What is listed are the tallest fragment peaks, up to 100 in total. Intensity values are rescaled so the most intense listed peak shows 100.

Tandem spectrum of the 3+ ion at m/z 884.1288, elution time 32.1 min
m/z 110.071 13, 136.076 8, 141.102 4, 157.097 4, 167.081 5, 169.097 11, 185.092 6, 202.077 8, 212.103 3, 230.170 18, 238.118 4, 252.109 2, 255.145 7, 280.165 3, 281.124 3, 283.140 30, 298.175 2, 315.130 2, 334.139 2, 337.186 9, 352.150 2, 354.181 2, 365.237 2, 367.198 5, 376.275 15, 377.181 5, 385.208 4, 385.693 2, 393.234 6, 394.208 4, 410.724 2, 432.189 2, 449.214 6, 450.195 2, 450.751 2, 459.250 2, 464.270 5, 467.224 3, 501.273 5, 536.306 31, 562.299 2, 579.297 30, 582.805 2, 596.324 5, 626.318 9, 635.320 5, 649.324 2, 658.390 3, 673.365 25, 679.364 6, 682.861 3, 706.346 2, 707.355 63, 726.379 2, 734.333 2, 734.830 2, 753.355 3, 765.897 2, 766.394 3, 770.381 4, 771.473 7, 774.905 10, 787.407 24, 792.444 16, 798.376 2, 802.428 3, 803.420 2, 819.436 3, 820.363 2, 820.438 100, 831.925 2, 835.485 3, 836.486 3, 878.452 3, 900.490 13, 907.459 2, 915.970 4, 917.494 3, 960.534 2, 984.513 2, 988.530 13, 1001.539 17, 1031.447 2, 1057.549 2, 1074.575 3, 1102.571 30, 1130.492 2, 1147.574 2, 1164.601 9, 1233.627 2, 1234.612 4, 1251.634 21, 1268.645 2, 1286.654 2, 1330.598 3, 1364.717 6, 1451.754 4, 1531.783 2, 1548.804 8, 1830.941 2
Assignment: [TMT6plex]-YADQIPANPSISYTLNHC[Carbamidomethyl]K[TMT6plex] (prob. 99%)
PTMs: a TMT 6/10/11-plex tag on the N-terminus, carbamidomethylation on C18 and a TMT 6/10/11-plex tag on K19
Molecular formula: C112[13C]8H186N28[15N]2O35S
Monoisotopic mass: 2649.3627 Da
Error: +0.7 ppm
Intensity explained: 87%
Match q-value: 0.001
Explained peaks: 110.071 -> imm. H, 136.076 -> imm. Y, 141.102 -> int PA-CO, 157.097 -> int PS-CO, 167.081 -> int PS-H2O, 169.097 -> int PA, 185.092 -> int PS, 212.103 -> int NP, 230.170 -> cleaved tag, 252.109 -> int NH, 280.165 -> int PSI-H2O, 283.140 -> int PAN, 298.175 -> int PSI, 315.130 -> int ADQ, 334.139 -> int SYT-H2O, 337.186 -> y3(2+), 352.150 -> int SYT, 365.237 -> a1, 376.275 -> y1, 385.208 -> int PSIS, 385.693 -> y4-NH3(2+), 393.234 -> b1, 394.208 -> y4(2+), 450.751 -> y5(2+), 464.270 -> b2, 467.224 -> int PANPS, 501.273 -> y6(2+), 536.306 -> y2, 579.297 -> b3, 582.805 -> y7(2+), 626.318 -> y8(2+), 673.365 -> y3, 679.364 -> a4, 682.861 -> y9(2+), 707.355 -> b4, 726.379 -> y10(2+), 765.897 -> y11-H2O(2+), 766.394 -> y11-NH3(2+), 770.381 -> y4-NH3, 774.905 -> y11(2+), 787.407 -> y4, 792.444 -> a5, 802.428 -> b5-H2O, 803.420 -> b5-NH3, 820.438 -> b5, 831.925 -> y12(2+), 878.452 -> parent-NH3(3+), 900.490 -> y5, 907.459 -> y14-NH3(2+), 915.970 -> y14(2+), 917.494 -> b6, 960.534 -> a7, 984.513 -> y6-NH3, 988.530 -> b7, 1001.539 -> y6, 1074.575 -> a8, 1102.571 -> b8, 1147.574 -> y7-NH3, 1164.601 -> y7, 1233.627 -> y8-H2O, 1234.612 -> y8-NH3, 1251.634 -> y8, 1268.645 -> b10-H2O, 1286.654 -> b10, 1364.717 -> y9, 1451.754 -> y10, 1531.783 -> y11-NH3, 1548.804 -> y11, 1830.941 -> y14

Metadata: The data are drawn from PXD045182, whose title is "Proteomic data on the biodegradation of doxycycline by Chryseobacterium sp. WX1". Taxon: Chryseobacterium sp. P567. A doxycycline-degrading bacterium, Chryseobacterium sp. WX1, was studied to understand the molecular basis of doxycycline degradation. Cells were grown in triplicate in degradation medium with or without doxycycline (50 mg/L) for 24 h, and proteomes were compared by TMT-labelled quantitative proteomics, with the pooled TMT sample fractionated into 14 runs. Sample details: strain: WX1; material: cells; time: 24 h; medium: doxycycline degradation medium. Peptides were generated by digestion with trypsin. Spectra from Orbitrap Exploris 480, fragmentation method HCD.